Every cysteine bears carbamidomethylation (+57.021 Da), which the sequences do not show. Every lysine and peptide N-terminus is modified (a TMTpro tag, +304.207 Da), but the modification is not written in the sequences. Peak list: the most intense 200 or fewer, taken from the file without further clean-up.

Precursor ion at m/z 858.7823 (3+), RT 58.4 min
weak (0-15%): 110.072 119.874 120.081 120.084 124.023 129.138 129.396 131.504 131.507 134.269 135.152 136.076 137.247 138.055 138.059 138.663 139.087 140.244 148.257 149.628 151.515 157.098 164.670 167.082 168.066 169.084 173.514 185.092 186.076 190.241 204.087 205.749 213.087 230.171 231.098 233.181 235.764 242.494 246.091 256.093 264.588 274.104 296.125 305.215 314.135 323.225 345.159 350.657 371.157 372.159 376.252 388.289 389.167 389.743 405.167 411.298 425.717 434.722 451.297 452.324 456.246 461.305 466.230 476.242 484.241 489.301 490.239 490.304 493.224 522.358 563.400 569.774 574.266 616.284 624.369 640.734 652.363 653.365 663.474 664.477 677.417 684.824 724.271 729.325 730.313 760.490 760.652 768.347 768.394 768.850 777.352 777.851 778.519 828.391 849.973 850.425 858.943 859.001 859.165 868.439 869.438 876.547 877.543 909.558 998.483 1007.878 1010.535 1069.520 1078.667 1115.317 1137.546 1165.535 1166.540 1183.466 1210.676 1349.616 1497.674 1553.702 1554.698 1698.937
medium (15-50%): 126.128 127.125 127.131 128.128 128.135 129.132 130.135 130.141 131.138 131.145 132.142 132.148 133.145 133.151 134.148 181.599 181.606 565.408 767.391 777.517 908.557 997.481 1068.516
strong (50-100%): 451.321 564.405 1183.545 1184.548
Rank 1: PSYDTEADPSEGLMNVLK
Match confidence: 0.99
Modified residues: only the fixed ones
Formula: C100[13C]14H182N22[15N]4O38S
Error: +2.7 ppm
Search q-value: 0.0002
Source protein: Calcyclin-binding protein (Cacybp, Q9CXW3)
Organism: Mus musculus
Measured neutral mass: 2573.325 Da
Peaks accounted for: y1 +K at 451.32 | y2 +L at 564.41 | y3 +V at 663.47 | y4 +N at 777.52 | y5 +M at 908.56 | y7 +GL at 1078.67 | b2 +PS at 489.30 | b3 +Y at 652.36 | b4 +D at 767.39 | b5 +T at 868.44 | b6 +E at 997.48 | b7 +A at 1068.52 | b8 +D at 1183.55 | b12 at 1553.70 | y4-17 at 760.49 | b5-18 at 850.43 | b8-18 at 1165.54 | b10-18 at 1349.62 | a2 at 461.31 | a3 at 624.37 | int PS-28 at 157.10 | int PS-18 at 167.08 | int PS at 185.09 | int DP at 213.09 | int TE at 231.10 | int MN at 246.09 | int SEG-18 at 256.09 | int SEG at 274.10 | int PSE-18 at 296.13 | int PSE at 314.14 | int MNV at 345.16 | int ADPS at 371.16 | int PSEGL at 484.24 | immonium Y at 136.08 | cleaved tag at 305.22 | reporter ion at 126.13 | reporter ion at 127.13 | reporter ion at 127.13 | reporter ion at 128.13 | reporter ion at 128.14 | reporter ion at 129.13 | reporter ion at 129.14 | reporter ion at 130.14 | reporter ion at 130.14 | reporter ion at 131.14 | reporter ion at 131.15 | reporter ion at 132.14 | reporter ion at 132.15 | reporter ion at 133.15 | reporter ion at 133.15 | reporter ion at 134.15 | reporter ion at 135.15 | int ADPS iso1 at 372.16 | y1 iso1 at 452.32 | b2 iso1 at 490.30 | y2 iso1 at 565.41 | b3 iso1 at 653.37 | y3 iso1 at 664.48 | b4 iso1 at 768.39 | y4 iso1 at 778.52 | b5 iso1 at 869.44 | y5 iso1 at 909.56 | b6 iso1 at 998.48 | b7 iso1 at 1069.52 | b8-18 iso1 at 1166.54 | b8 iso1 at 1184.55 | b12 iso1 at 1554.70

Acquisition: Species of origin: Mus musculus. The study develops a luminescence-based high-throughput assay for GLUT4 translocation and identifies a small-molecule insulin sensitizer that acts through Unc119 proteins, independently of PPAR. Proteomics samples were TMTpro 16-plex labelled, pooled and fractionated, so each run holds a mix of conditions. Experimental condition: multiplex: pooled TMTpro-16plex channels of mixed experimental conditions. Enzyme used for proteolysis: trypsin. Peptides were fragmented with HCD and the spectra were recorded on Orbitrap Eclipse.